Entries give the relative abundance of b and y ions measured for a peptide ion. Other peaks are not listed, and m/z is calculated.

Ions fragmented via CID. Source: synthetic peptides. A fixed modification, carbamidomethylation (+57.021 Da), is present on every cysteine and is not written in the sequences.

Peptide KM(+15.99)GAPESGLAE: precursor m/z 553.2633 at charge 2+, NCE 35
(219.098, 23)(y_2)  (276.138, 4)(b_2)  (332.182, 2)(y_3)  (333.159, 3)(b_3)  (359.165, 2)(b_7++)  (387.676, 2)(b_8++)  (389.203, 6)(y_4)  (404.196, 52)(b_4)  (444.218, 31)(b_9++)  (476.235, 14)(y_5)
(479.737, 100)(b_10++)  (501.249, 7)(b_5)  (605.278, 3)(y_6)  (630.292, 17)(b_6)  (702.330, 43)(y_7)  (717.324, 7)(b_7)  (773.368, 6)(y_8)  (774.345, 10)(b_8)  (830.389, 11)(y_9)  (887.429, 67)(b_9)
(958.466, 30)(b_10)  (977.424, 4)(y_10)

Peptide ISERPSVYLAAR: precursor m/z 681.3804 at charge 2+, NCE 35
(246.156, 1)(y_2)  (317.193, 2)(y_3)  (430.277, 3)(y_4)  (438.751, 3)(y_8++)  (466.745, 5)(b_8++)  (486.267, 21)(b_4)  (516.801, 56)(y_9++)  (523.287, 4)(b_9++)  (558.806, 2)(b_10++)  (581.322, 6)(y_10++)
(593.341, 9)(y_5)  (594.325, 3)(b_11++)  (624.838, 5)(y_11++)  (692.409, 3)(y_6)  (769.420, 5)(b_7)  (779.441, 4)(y_7)  (876.494, 100)(y_8)  (932.484, 11)(b_8)  (1045.568, 12)(b_9)  (1116.605, 12)(b_10)
(1187.642, 22)(b_11)

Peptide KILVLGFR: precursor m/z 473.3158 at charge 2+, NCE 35
(175.119, 2)(y_1)  (242.186, 7)(b_2)  (322.187, 2)(y_2)  (355.270, 5)(b_3)  (379.209, 20)(y_3)  (409.268, 2)(y_7++)  (454.339, 9)(b_4)  (492.293, 27)(y_4)  (567.423, 9)(b_5)  (591.361, 29)(y_5)
(624.444, 2)(b_6)  (704.445, 100)(y_6)  (771.513, 2)(b_7)  (817.529, 63)(y_7)